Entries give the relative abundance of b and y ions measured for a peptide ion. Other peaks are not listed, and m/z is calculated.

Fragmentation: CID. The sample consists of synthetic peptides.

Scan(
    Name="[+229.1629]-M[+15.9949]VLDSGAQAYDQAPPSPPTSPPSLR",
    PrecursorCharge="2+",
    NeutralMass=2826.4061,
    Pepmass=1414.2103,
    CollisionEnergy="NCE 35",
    peaks={569.341: (82, "y5"), 589.358: (10, "b3"), 656.373: (31, "y6"), 704.385: (82, "b4"), 791.417: (10, "b5"), 848.439: (10, "b6"), 854.473: (21, "y8"), 855.428: (41, "y16++"), 919.476: (31, "b7"), 951.526: (402, "y9"), 1038.558: (41, "y10"), 1047.534: (41, "b8"), 1118.571: (51, "b9"), 1120.035: (10, "y22++"), 1135.611: (82, "y11"), 1232.663: (999, "y12"), 1281.635: (41, "b10"), 1303.700: (113, "y13"), 1396.662: (82, "b11"), 1431.759: (175, "y14"), 1524.720: (82, "b12"), 1546.786: (72, "y15"), 1595.757: (330, "b13"), 1692.810: (21, "b14"), 1709.849: (62, "y16"), 1780.886: (51, "y17"), 1876.895: (62, "b16"), 1908.945: (21, "y18"), 1979.982: (10, "y19")}
)

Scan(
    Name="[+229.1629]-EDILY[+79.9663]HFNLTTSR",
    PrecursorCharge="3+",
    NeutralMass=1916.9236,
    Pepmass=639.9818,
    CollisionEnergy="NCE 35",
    peaks={262.151: (40, "y2"), 346.190: (20, "y6++"), 359.213: (70, "b1"), 363.199: (70, "y3"), 419.725: (20, "y7++"), 464.246: (360, "y4"), 474.240: (509, "b2"), 488.254: (370, "y8++"), 540.752: (749, "b6++"), 577.330: (350, "y5"), 587.324: (270, "b3"), 609.769: (420, "y9++"), 614.286: (909, "b7++"), 666.311: (50, "y10++"), 671.308: (769, "b8++"), 691.373: (999, "y6"), 700.408: (529, "b4"), 722.853: (519, "y11++"), 727.850: (360, "b9++"), 778.373: (30, "b10++"), 780.366: (70, "y12++"), 828.897: (30, "b11++"), 838.442: (769, "y7"), 872.413: (70, "b12++"), 943.438: (669, "b5"), 975.501: (170, "y8"), 1080.496: (50, "b6"), 1218.530: (40, "y9")}
)

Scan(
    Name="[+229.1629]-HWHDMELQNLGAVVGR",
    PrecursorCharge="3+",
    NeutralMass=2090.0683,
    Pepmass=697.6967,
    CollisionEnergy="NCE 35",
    peaks={232.140: (35, "y2"), 279.672: (12, "y6++"), 331.209: (163, "y3"), 345.687: (35, "b3++"), 367.229: (70, "b1"), 393.235: (12, "y8++"), 403.201: (302, "b4++"), 430.277: (116, "y4"), 457.264: (35, "y9++"), 468.721: (70, "b5++"), 501.314: (151, "y5"), 533.242: (616, "b6++"), 553.308: (81, "b2"), 558.336: (685, "y6"), 578.328: (93, "y11++"), 589.784: (430, "b7++"), 643.848: (116, "y12++"), 653.814: (558, "b8++"), 671.420: (999, "y7"), 690.367: (232, "b3"), 701.361: (23, "y13++"), 710.835: (407, "b9++"), 767.377: (627, "b10++"), 769.891: (58, "y14++"), 785.463: (290, "y8"), 795.888: (163, "b11++"), 805.394: (93, "b4"), 831.406: (232, "b12++"), 862.930: (35, "y15++"), 880.941: (209, "b13++"), 913.521: (314, "y9"), 930.475: (163, "b14++"), 936.435: (58, "b5"), 958.986: (209, "b15++"), 1026.605: (151, "y10"), 1065.477: (116, "b6"), 1155.648: (35, "y11"), 1178.561: (35, "b7"), 1306.620: (23, "b8")}
)

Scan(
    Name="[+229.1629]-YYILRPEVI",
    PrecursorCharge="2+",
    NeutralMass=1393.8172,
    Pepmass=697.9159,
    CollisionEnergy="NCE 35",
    peaks={231.170: (33, "y2"), 393.234: (213, "b1"), 457.266: (115, "y4"), 469.787: (377, "b5++"), 518.313: (49, "b6++"), 556.297: (229, "b2"), 582.834: (999, "b7++"), 613.367: (115, "y5"), 632.369: (279, "b8++"), 669.381: (410, "b3"), 726.451: (147, "y6"), 782.465: (229, "b4"), 839.535: (164, "y7"), 938.566: (147, "b5"), 1002.598: (459, "y8"), 1164.661: (16, "b7")}
)

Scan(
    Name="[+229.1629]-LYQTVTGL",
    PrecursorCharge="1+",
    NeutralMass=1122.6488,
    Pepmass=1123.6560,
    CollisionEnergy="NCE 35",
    peaks={343.254: (60, "b1"), 506.318: (200, "b2"), 634.376: (410, "b3"), 735.424: (599, "b4"), 781.409: (30, "y7"), 834.492: (999, "b5"), 935.540: (909, "b6"), 992.561: (859, "b7")}
)

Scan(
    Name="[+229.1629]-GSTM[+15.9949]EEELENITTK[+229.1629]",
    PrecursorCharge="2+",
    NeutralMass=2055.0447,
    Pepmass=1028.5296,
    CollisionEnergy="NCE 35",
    peaks={374.224: (83, "b2"), 376.276: (541, "y1"), 475.271: (187, "b3"), 477.323: (603, "y2"), 578.371: (874, "y3"), 588.837: (42, "y8++"), 622.307: (125, "b4"), 691.455: (250, "y4"), 751.349: (146, "b5"), 791.398: (42, "y11++"), 805.498: (999, "y5"), 880.392: (250, "b6"), 934.541: (416, "y6"), 1009.435: (270, "b7"), 1047.625: (479, "y7"), 1122.519: (208, "b8"), 1176.667: (291, "y8"), 1251.561: (270, "b9"), 1305.710: (354, "y9"), 1365.604: (166, "b10"), 1434.753: (146, "y10"), 1478.688: (250, "b11"), 1579.736: (83, "b12"), 1581.788: (104, "y11"), 1680.784: (83, "b13"), 1682.836: (83, "y12")}
)

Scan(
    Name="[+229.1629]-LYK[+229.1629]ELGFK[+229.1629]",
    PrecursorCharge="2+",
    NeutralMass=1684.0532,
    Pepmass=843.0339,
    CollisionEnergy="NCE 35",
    peaks={343.254: (320, "b1"), 376.276: (869, "y1"), 496.813: (150, "b4++"), 506.318: (210, "b2"), 523.344: (440, "y2"), 553.355: (80, "b5++"), 580.366: (979, "y3"), 581.865: (450, "b6++"), 590.379: (310, "y6++"), 655.400: (260, "b7++"), 671.910: (549, "y7++"), 693.450: (949, "y4"), 822.492: (829, "y5"), 863.576: (390, "b3"), 992.618: (999, "b4"), 1105.702: (759, "b5"), 1162.724: (430, "b6"), 1179.750: (350, "y6"), 1309.792: (539, "b7"), 1342.813: (589, "y7")}
)

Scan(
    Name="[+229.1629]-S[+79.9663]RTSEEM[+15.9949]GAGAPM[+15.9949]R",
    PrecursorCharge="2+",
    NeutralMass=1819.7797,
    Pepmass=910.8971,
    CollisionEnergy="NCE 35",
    peaks={397.169: (20, "b1"), 411.683: (10, "y8++"), 419.207: (90, "y3"), 490.244: (20, "y4"), 547.266: (70, "y5"), 553.270: (40, "b2"), 618.303: (20, "y6"), 637.768: (20, "b9++"), 654.317: (10, "b3"), 666.279: (20, "b10++"), 675.324: (70, "y7"), 712.816: (100, "y13++"), 741.349: (30, "b4"), 822.360: (450, "y8"), 823.841: (140, "b13++"), 870.392: (999, "b5"), 951.402: (190, "y9"), 999.435: (170, "b6"), 1080.445: (50, "y10"), 1146.470: (50, "b7"), 1167.477: (80, "y11"), 1203.491: (10, "b8"), 1268.525: (60, "y12"), 1274.529: (50, "b9"), 1331.550: (40, "b10"), 1402.587: (120, "b11"), 1424.626: (30, "y13"), 1646.675: (20, "b13")}
)

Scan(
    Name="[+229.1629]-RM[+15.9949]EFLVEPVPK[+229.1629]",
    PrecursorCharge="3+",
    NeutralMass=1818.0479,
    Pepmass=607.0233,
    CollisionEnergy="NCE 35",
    peaks={237.168: (91, "y2++"), 331.678: (36, "b3++"), 335.228: (36, "y4++"), 376.276: (54, "y1"), 461.755: (54, "b5++"), 473.328: (926, "y2"), 511.289: (200, "b6++"), 572.397: (36, "y3"), 575.810: (999, "b7++"), 579.360: (91, "y8++"), 624.336: (200, "b8++"), 669.450: (490, "y4"), 673.871: (527, "b9++"), 798.492: (54, "y5"), 897.561: (18, "y6"), 922.502: (18, "b5"), 1021.570: (54, "b6"), 1150.613: (73, "b7")}
)

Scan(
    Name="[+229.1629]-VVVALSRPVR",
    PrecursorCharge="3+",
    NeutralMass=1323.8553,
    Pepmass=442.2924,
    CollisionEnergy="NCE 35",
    peaks={175.119: (289, "y1"), 186.124: (13, "y3++"), 264.174: (26, "y4++"), 274.187: (13, "y2"), 307.690: (53, "y5++"), 329.239: (131, "b1"), 364.232: (26, "y6++"), 371.240: (460, "y3"), 428.307: (460, "b2"), 449.285: (53, "y8++"), 477.819: (381, "b7++"), 498.819: (197, "y9++"), 526.345: (105, "b8++"), 527.341: (486, "y4"), 575.879: (841, "b9++"), 598.413: (999, "b4"), 614.373: (39, "y5"), 711.497: (184, "b5"), 727.457: (13, "y6"), 798.494: (53, "y7"), 996.631: (13, "y9")}
)

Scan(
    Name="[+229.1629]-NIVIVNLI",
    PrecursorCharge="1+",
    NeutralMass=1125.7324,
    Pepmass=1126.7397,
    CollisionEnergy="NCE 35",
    peaks={344.213: (102, "b1"), 457.297: (333, "b2"), 458.297: (192, "y4"), 556.366: (704, "b3"), 669.450: (717, "b4"), 670.450: (999, "y6"), 768.518: (551, "b5"), 783.534: (77, "y7"), 882.561: (435, "b6"), 995.645: (371, "b7")}
)

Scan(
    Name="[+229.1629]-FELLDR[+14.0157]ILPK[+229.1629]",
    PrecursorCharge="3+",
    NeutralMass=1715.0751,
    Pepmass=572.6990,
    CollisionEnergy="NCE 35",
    peaks={188.642: (10, "y1++"), 237.168: (70, "y2++"), 376.276: (190, "y1"), 377.239: (90, "b1"), 435.310: (999, "y5++"), 473.328: (919, "y2"), 492.824: (30, "y6++"), 506.281: (190, "b2"), 509.300: (260, "b6++"), 549.366: (40, "y7++"), 565.842: (30, "b7++"), 586.413: (180, "y3"), 605.908: (200, "y8++"), 619.365: (130, "b3"), 622.384: (210, "b8++"), 670.429: (140, "y9++"), 699.497: (160, "y4"), 732.449: (160, "b4"), 847.476: (629, "b5"), 869.613: (10, "y5"), 1130.677: (10, "b7"), 1243.761: (60, "b8")}
)

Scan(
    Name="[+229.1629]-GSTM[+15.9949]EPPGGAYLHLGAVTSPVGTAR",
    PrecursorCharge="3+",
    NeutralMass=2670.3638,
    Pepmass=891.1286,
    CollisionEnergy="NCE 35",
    peaks={344.193: (14, "y7++"), 404.225: (14, "y4"), 475.271: (29, "b3"), 503.294: (14, "y5"), 564.822: (14, "y12++"), 600.346: (143, "y6"), 622.307: (43, "b4"), 633.352: (171, "y13++"), 687.378: (328, "y7"), 689.894: (86, "y14++"), 751.349: (300, "b5"), 771.425: (29, "y15++"), 772.374: (757, "b13++"), 788.426: (371, "y8"), 806.944: (71, "y16++"), 828.916: (571, "b14++"), 835.455: (71, "y17++"), 848.402: (243, "b6"), 857.427: (300, "b15++"), 863.965: (257, "y18++"), 892.946: (43, "b16++"), 912.492: (29, "y19++"), 942.480: (285, "b17++"), 945.455: (29, "b7"), 958.532: (185, "y10"), 961.018: (228, "y20++"), 993.004: (86, "b18++"), 1002.476: (29, "b8"), 1015.553: (999, "y11"), 1025.539: (29, "y21++"), 1036.520: (71, "b19++"), 1059.498: (29, "b9"), 1085.046: (29, "b20++"), 1099.057: (29, "y22++"), 1128.637: (400, "y12"), 1130.535: (143, "b10"), 1134.580: (57, "b21++"), 1149.581: (43, "y23++"), 1163.091: (14, "b22++"), 1193.097: (14, "y24++"), 1213.615: (29, "b23++"), 1249.133: (57, "b24++"), 1265.696: (157, "y13"), 1293.598: (100, "b11"), 1378.780: (57, "y14"), 1406.682: (271, "b12")}
)

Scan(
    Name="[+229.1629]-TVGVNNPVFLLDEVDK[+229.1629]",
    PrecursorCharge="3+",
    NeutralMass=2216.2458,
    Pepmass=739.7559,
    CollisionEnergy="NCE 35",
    peaks={331.218: (33, "b1"), 376.276: (333, "y1"), 430.286: (55, "b2"), 474.266: (33, "y6++"), 487.308: (11, "b3"), 491.303: (999, "y2"), 530.808: (22, "y7++"), 586.376: (44, "b4"), 590.371: (322, "y3"), 604.342: (44, "y8++"), 700.419: (44, "b5"), 702.403: (44, "y10++"), 719.414: (167, "y4"), 814.462: (733, "b6"), 816.446: (122, "y12++"), 834.441: (389, "y5"), 947.525: (100, "y6"), 1010.583: (178, "b8"), 1060.609: (33, "y7"), 1157.652: (111, "b9"), 1207.677: (33, "y8"), 1270.736: (100, "b10"), 1383.820: (33, "b11")}
)